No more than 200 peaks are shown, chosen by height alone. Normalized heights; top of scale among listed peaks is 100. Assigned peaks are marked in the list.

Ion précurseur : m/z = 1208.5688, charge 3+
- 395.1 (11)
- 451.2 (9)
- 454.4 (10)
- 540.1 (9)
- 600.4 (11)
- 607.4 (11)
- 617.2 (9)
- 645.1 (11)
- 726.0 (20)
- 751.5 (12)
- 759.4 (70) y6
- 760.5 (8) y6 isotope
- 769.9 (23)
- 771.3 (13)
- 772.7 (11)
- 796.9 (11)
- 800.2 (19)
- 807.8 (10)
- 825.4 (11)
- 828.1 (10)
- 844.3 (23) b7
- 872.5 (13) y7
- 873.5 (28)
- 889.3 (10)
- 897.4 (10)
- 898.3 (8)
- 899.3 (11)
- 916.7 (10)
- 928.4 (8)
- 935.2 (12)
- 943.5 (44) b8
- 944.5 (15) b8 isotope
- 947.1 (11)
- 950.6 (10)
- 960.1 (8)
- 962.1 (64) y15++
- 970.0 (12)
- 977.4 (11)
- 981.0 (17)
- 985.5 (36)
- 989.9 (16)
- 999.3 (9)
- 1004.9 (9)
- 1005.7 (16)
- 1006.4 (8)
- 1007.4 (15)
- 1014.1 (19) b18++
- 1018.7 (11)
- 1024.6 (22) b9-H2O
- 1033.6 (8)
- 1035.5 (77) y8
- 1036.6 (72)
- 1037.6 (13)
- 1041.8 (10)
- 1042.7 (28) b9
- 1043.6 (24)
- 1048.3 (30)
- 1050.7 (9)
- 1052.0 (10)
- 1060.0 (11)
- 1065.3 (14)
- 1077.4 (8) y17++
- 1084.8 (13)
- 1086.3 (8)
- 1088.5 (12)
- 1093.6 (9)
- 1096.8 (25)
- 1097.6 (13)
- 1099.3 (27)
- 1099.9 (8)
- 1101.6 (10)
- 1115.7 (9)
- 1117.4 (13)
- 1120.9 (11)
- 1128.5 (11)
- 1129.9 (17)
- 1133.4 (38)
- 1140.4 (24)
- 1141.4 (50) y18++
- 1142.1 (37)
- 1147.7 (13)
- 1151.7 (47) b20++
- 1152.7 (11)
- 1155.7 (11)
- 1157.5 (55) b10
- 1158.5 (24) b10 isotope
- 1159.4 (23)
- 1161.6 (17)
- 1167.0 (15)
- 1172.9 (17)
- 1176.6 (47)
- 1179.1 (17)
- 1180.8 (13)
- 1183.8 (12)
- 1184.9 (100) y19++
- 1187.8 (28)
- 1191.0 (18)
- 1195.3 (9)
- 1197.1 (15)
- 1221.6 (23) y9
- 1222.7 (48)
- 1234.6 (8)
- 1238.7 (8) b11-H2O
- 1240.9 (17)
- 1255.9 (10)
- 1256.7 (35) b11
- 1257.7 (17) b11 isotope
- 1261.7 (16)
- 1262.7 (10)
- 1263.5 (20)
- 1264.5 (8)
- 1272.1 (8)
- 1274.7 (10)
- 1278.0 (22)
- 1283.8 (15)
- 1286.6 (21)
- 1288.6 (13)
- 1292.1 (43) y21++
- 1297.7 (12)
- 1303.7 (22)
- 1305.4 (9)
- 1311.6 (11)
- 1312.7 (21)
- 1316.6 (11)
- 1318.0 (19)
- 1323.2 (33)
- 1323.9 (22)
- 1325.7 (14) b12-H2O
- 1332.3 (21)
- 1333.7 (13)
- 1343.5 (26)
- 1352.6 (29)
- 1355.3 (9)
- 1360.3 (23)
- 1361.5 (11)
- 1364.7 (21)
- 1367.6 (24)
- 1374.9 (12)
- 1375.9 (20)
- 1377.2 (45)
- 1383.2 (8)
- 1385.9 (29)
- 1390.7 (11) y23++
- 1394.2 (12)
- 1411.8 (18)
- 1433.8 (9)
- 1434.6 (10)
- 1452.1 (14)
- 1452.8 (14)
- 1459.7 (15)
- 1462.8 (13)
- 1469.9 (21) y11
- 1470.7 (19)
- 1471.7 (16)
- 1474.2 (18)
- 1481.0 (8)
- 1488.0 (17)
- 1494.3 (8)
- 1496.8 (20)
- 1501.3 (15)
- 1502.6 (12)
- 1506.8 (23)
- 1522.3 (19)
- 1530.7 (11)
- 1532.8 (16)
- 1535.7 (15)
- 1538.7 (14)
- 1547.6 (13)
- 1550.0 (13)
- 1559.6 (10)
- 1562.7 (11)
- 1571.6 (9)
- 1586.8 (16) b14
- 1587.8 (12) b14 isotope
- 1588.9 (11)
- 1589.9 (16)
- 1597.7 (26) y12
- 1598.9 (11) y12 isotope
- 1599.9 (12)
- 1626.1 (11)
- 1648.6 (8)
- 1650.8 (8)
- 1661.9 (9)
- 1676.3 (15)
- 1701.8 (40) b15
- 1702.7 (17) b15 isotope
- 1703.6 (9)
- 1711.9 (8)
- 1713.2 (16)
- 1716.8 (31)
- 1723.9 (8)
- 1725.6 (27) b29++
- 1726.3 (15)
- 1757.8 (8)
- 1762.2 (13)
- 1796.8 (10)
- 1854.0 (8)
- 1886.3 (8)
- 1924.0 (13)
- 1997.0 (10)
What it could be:
#1 (cam)-TPEVTC(cam)VVVDVSQDDPEVQFTWYINNEQVR - 0.70

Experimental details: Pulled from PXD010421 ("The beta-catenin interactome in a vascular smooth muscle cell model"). Taxonomy: Rattus norvegicus. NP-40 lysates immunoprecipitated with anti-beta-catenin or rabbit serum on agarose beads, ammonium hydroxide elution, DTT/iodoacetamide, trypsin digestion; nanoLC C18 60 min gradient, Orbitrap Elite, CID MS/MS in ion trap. Recorded for this sample: strain: A10 (ATCC CRL-1476); material: aortic vascular smooth muscle cells; medium: high glucose DMEM with 10% fetal bovine serum; treatment: rabbit serum control pull-down; extract: immunoprecipitate eluate. Proteins were subjected to digestion with trypsin. Instrument: LTQ Orbitrap Elite (fragmentation by CID). Expect fragment mass errors of up to 0.5 m/z.